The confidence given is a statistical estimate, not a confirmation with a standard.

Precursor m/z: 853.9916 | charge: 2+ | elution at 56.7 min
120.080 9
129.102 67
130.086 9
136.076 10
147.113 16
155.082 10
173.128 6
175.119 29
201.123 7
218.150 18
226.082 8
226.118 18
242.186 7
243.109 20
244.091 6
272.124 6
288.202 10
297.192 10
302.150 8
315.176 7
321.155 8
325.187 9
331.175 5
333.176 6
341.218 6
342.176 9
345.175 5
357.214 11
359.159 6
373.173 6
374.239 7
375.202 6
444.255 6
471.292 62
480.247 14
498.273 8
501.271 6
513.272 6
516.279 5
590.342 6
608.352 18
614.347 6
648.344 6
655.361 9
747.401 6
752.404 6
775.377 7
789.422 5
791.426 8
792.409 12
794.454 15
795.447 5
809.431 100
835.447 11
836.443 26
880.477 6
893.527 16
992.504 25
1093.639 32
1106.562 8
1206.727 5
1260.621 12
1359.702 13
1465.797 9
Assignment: LKDSGITVVSVHPGAVK (very high)
Modified residues: none | Molecular formula: C76H131N21O23 | Backbone bonds with an ion: 10 of 16 | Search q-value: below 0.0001 | Observed mass: 1705.969 Da | Residues the ladder does not order: L1-K2, S4-G5, T7-V8, S10-V11, G14-V16
Peak assignments: 129.102 [y1-H2O], 130.086 [y1-NH3], 147.113 [y1], 226.118 [int(PGA)], 242.186 [b2], 325.187 [int(PGAV)], 357.214 [b3], 373.173 [int(DSGI)], 374.239 [y4], 471.292 [y5], 501.271 [b5], 608.352 [y6], 614.347 [b6], 794.454 [y8], 893.527 [y9], 1093.639 [y11], 1206.727 [y12], 1465.797 [y15]

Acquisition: Material from Schistosoma mansoni was analysed. Recorded for this sample: material: male head; time: adult, 45 days after mouse infection; sex: male. Proteolysis was carried out with trypsin.